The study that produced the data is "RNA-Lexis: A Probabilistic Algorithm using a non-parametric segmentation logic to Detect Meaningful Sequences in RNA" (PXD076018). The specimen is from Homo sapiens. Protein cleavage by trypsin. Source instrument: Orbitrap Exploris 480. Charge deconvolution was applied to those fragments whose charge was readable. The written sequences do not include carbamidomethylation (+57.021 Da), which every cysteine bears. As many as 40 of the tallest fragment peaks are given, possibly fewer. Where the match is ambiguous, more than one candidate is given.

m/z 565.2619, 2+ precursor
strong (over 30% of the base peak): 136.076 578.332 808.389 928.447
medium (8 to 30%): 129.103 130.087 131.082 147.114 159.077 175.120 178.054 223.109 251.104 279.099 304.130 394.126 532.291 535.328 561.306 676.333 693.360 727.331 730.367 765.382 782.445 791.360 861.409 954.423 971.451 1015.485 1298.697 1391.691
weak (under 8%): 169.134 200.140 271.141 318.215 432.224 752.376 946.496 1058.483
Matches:
- ASYDDPYK(carb)K (confidence 0.90)
Modifications: carbamylation on K8
Formula: C50H72N12O18
Monoisotopic mass: 1128.5088 Da
Mass error: +0.4 ppm
Share of listed intensity explained: 69%
Backbone bonds with an ion: 7 of 8
From protein: RNA-binding protein 14 (RBM14, Q96PK6)
Protein positions: 586-594
Taxon: Homo sapiens
Neutral mass: 1128.509 Da
Order taken from the database: P6-Y7
Peak annotations: 136.08 Imm-Y | 578.33 y(4) | 808.39 y(6) | 159.08 b(2) | 971.45 y(7) | 954.42 y(7)-NH3 | 693.36 y(5) | 791.36 y(6)-NH3 | 131.08 a(2) | 147.11 y(1) | 223.11 internal-SY-CO | 561.31 y(4)-NH3 | 129.10 y(1)-H2O | 279.10 internal-YD | 251.10 internal-SY | 394.13 internal-YDD | 304.13 b(3)-H2O | 130.09 y(1)-NH3 | 676.33 y(5)-NH3 | 1058.48 y(8) | 318.22 y(2) | 432.22 internal-PYK(carb)